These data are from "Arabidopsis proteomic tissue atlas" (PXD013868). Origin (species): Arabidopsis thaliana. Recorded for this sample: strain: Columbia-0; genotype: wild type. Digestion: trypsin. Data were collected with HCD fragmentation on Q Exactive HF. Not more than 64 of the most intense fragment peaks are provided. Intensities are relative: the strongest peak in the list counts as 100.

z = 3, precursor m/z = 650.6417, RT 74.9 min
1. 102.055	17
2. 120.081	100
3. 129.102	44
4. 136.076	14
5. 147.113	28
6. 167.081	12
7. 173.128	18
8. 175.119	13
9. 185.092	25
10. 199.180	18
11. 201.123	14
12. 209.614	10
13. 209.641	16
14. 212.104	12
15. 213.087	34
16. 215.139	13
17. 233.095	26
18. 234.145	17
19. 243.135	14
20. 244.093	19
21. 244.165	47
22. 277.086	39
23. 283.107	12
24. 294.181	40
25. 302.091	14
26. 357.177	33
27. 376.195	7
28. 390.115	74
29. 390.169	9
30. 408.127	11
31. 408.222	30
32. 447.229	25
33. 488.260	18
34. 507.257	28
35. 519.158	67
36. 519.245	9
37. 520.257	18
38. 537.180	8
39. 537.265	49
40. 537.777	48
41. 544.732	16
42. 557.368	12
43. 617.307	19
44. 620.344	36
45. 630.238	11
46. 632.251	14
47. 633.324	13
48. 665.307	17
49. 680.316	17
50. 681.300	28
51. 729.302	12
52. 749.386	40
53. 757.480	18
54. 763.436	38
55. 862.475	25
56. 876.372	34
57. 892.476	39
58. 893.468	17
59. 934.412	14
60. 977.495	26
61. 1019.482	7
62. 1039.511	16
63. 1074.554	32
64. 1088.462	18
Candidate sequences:
1. FPDKGDDTPDLEIC(+57.02)LSK	99%
PTMs: carbamidomethylation on C14
Monoisotopic mass: 1948.9088 Da
Error: -2.8 ppm
Explained intensity: 34%
Cleavages seen: 9 of 16
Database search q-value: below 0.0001
Labelled peaks:
ion	m/z
imm E	102.055
imm F	120.081
y1-H2O	129.102
y1	147.113
y2	234.145
b4	488.260
y4	507.257
y9++	537.777
b10++	544.732
y5	620.344
y6	749.386
y7	862.475
b8	876.372
y8	977.495
y9	1074.554
b10	1088.462